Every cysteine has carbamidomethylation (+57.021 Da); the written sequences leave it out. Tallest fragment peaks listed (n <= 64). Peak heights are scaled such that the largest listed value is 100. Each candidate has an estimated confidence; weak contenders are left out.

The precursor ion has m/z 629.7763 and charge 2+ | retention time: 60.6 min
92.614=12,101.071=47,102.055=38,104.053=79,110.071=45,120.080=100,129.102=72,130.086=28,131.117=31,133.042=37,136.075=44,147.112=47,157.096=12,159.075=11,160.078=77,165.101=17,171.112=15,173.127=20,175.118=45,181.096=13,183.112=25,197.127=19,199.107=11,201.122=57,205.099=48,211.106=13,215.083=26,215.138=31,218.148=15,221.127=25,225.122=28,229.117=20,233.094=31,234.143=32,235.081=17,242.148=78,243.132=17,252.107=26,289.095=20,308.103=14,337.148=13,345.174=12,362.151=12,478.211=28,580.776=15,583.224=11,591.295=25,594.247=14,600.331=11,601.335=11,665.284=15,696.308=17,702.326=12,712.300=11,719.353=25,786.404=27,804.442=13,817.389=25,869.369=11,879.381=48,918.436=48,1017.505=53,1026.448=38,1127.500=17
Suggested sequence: MTFCQLDESK
Probability correct: 99%
Alternative assignments: -
Mods: only the fixed ones | Theoretical neutral mass: 1257.5370 Da | Matched intensity: 43% | Bond coverage: 8 of 9 | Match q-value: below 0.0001 | Observed mass: 1257.538 Da | Residues the ladder does not order: D7-E8
Peak annotations:
m/z 101.071: immonium Q
m/z 102.055: immonium E
m/z 104.053: immonium M
m/z 120.080: immonium F
m/z 129.102: y(1)-H2O
m/z 130.086: y(1)-NH3
m/z 133.042: immonium C(cam)
m/z 147.112: y(1)
m/z 205.099: a(2)
m/z 215.083: b(2)-H2O
m/z 233.094: b(2)
m/z 234.143: y(2)
m/z 345.174: y(3)-H2O
m/z 362.151: b(3)-H2O
m/z 478.211: y(4)
m/z 591.295: y(5)
m/z 702.326: y(6)-NH3
m/z 719.353: y(6)
m/z 879.381: y(7)
m/z 1026.448: y(8)
m/z 1127.500: y(9)

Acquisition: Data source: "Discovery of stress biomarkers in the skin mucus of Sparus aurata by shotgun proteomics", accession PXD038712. The sample comes from Sparus aurata. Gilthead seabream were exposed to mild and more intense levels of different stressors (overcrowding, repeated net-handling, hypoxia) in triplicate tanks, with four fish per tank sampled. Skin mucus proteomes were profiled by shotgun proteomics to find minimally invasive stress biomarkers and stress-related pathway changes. Cleavage enzyme: trypsin. Spectra from Q Exactive.